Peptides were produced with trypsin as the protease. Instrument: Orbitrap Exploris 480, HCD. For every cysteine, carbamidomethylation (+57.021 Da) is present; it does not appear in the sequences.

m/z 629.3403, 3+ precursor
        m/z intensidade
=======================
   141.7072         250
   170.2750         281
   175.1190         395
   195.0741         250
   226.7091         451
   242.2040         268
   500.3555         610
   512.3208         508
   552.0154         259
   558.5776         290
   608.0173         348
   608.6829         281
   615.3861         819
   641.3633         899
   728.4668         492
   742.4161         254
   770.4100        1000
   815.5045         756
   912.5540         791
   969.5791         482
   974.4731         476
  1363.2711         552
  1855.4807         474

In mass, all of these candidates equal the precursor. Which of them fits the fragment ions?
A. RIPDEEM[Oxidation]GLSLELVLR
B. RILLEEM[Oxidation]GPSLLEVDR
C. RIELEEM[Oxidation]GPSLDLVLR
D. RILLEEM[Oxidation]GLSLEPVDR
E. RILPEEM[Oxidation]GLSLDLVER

Final answer: C, RIELEEM[Oxidation]GPSLDLVLR. Looking at matched b and y ions, we get 2 for A, 1 for B, 11 for C, 1 for D and 1 for E.

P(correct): 99%
Labelled peaks:
| m/z | ion |
|---|---|
| 175.1190 | y1 |
| 500.3555 | y4 |
| 512.3208 | b4 |
| 615.3861 | y5 |
| 641.3633 | b5 |
| 728.4668 | y6 |
| 742.4161 | a6 |
| 770.4100 | b6 |
| 815.5045 | y7 |
| 912.5540 | y8 |
| 969.5791 | y9 |
| 974.4731 | b8 |